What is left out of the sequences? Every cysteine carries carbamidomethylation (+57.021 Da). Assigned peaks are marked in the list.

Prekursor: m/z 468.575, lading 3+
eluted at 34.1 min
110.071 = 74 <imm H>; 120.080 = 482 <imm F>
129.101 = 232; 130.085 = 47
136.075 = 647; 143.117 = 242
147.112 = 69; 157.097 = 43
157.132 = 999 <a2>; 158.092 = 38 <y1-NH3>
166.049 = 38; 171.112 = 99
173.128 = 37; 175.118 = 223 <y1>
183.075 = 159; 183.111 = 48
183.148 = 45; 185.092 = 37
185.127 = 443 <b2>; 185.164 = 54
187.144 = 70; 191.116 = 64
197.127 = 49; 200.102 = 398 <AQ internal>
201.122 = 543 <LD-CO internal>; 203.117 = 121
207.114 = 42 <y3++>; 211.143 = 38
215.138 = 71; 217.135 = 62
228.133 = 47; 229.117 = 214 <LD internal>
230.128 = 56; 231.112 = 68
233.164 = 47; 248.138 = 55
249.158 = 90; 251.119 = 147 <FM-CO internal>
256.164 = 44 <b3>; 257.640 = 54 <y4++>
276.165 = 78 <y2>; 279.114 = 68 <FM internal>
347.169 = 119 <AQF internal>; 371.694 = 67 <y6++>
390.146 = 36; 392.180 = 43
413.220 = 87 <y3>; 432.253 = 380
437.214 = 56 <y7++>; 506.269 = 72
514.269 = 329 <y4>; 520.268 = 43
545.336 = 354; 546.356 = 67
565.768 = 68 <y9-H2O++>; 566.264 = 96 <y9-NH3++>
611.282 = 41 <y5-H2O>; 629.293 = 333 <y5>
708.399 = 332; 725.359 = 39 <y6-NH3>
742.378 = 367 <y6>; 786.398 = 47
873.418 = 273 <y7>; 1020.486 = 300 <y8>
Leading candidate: ALAQFMLDTHTR - confident, 99%
Mods: none
Molecular formula: C61H98N18O18S
Monoisotopic mass: 1402.7027 Da
Matched intensity: 60%
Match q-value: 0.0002
Measured neutral mass: 1402.703 Da
Order not fixed by the main ion series: A1-L2

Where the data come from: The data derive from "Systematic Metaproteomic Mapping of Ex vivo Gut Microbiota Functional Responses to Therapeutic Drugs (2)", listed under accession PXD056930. Protease used: trypsin. Note that the data were acquired on Orbitrap Exploris 480 with HCD fragmentation.